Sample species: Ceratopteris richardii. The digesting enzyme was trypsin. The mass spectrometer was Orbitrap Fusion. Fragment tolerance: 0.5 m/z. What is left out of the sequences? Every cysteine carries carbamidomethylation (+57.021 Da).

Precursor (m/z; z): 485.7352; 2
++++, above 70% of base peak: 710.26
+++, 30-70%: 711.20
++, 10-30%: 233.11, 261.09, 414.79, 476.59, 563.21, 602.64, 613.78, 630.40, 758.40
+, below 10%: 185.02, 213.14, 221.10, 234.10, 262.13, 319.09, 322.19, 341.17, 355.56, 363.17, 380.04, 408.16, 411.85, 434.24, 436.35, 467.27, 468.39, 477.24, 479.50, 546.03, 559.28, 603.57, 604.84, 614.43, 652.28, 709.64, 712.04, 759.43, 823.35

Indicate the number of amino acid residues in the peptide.
Length: 8 residues.

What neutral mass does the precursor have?
By the relation M = (m/z − 1.00728) × 2, M is 969.456 Da.

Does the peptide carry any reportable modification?
No reportable modification.

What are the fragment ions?
262.13	y2
319.09	y3
434.24	y4
563.21	y5
710.26	y6
823.35	y7
261.09	b2
408.16	b3
652.28	b5
233.11	a2
476.59	precursor-H2O^2
711.20	y6 M+1

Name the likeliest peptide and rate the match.
FLFEDGSR (very strong)

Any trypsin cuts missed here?
No, none.